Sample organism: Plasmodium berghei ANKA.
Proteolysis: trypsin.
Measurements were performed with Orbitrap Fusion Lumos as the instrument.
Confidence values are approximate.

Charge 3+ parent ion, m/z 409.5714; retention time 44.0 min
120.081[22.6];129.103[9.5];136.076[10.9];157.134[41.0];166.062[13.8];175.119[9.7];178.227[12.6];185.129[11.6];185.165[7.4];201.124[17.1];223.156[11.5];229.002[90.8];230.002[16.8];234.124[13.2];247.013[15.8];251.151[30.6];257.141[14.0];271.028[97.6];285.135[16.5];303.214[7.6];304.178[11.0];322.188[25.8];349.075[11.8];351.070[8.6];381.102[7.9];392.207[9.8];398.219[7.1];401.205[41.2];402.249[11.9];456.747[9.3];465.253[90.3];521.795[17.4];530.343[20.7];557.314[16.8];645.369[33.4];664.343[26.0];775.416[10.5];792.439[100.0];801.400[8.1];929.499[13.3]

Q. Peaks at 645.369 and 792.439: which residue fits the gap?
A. The spacing of 147.070 matches phenylalanine (F), whose residue mass is 147.068.

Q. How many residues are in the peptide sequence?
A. It contains 10 residues.

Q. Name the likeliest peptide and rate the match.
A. LALHFDNIRK
Match probability: 0.99

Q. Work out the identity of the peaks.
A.
y2 +RK	303.214
y4 +NI	530.343
y5 +D	645.369
y6 +F	792.439
y7 +H	929.499
y7++	465.253
y8++ +L	521.795
y9++ +A	557.314
b2 +LA	185.129
y1-H2O	129.103
y6-NH3	775.416
a2	157.134
int LH-CO	223.156
int LH	251.151
int HF-CO	257.141
int HF	285.135
int ALH	322.188
int LHF	398.219
immonium F	120.081

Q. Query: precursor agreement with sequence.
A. The m/z should be 409.5717 in theory, so the error is -0.6 ppm.

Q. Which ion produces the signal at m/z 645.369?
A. The peak at m/z 645.369 is y5: the last 5 residues (DNIRK), charge 1+.

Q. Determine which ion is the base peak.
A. The annotation at m/z 792.439 is y6, which stands for the last 6 residues (FDNIRK), charge 1+.